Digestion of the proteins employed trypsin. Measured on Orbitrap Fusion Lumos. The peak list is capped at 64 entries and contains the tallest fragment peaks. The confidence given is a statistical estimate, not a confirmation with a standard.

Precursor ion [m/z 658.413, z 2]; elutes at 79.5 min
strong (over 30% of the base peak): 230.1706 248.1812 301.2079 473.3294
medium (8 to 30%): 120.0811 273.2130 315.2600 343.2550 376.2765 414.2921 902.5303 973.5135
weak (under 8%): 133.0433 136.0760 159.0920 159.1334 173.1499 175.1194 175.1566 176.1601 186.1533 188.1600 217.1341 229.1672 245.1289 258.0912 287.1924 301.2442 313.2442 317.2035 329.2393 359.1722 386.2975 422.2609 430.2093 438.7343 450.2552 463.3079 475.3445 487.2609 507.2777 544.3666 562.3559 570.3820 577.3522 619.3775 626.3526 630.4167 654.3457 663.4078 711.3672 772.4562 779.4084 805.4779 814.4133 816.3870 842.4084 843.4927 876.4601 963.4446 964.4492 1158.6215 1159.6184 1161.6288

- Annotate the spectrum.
  120.0811 (F immonium), 230.1706 (cleaved tag), 273.2130 (a1+), 301.2079 (b1+), 359.1722 (internal PFN), 376.2765 (y1+), 386.2975 (a2+), 414.2921 (b2+), 430.2093 (internal PFNA), 473.3294 (y2+), 544.3666 (y3+), 772.4562 (b5+), 805.4779 (y5+), 843.4927 (b6+), 902.5303 (y6+)

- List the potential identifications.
  (tmt)-ALPFNAPK(tmt)
P(correct): 99%
Apparently also in the isolation window: (tmt)-GYGFGMVK(tmt), 2+, precursor 658.88. Ions: 450.2552 (b2+), 475.3445 (y2+), 507.2777 (b3+), 654.3457 (b4+), 663.4078 (y4+), 711.3672 (b5+), 842.4084 (b6+)